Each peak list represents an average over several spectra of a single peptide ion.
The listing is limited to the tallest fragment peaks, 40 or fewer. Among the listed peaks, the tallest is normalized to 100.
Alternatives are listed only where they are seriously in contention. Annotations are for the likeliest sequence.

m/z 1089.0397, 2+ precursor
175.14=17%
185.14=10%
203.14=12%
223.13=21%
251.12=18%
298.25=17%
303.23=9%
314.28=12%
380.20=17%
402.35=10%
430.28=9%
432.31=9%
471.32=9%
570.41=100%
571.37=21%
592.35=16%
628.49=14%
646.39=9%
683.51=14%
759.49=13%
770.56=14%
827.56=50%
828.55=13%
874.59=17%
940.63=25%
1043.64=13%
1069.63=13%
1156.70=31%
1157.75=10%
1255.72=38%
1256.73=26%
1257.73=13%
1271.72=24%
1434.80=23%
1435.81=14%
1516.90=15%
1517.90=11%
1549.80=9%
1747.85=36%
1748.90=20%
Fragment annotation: 570.41 = y5+, 827.56 = y8+, 1747.85 = y16+, 1156.70 = y11+, 940.63 = y9+, 1271.72 = y12+, 1434.80 = y13+, 571.37 = y5+ M+1, 1748.90 = y16+ M+1, 175.14 = a2+ or y1+, 874.59 = y16++, 298.25 = b3-H2O+, 628.49 = b6+, 683.51 = y6+, 1435.81 = y13+ M+1, 770.56 = y7+, 1069.63 = y10+, 828.55 = y8+ M+1, 203.14 = b2+, 402.35 = y3+, 185.14 = b2-H2O+, 1157.75 = y11+ M+1, 303.23 = y2+, 1549.80 = y14+, 430.28 = b4+
Sequences that fit:
#1 TTLNPTDYDSELGSIPAVQR	high
Modified residues: none
Elemental formula: C93H149N25O35
Theoretical neutral mass: 2176.0648 Da
Intensity explained: 69%
Order not fixed by the main ion series: L3-N4, P5-T6, P16-A17, Q19-R20

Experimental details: The material is from Zea mays. The experiment used HCD for fragmentation. Low-resolution MS/MS; allow 0.5 m/z on fragment masses.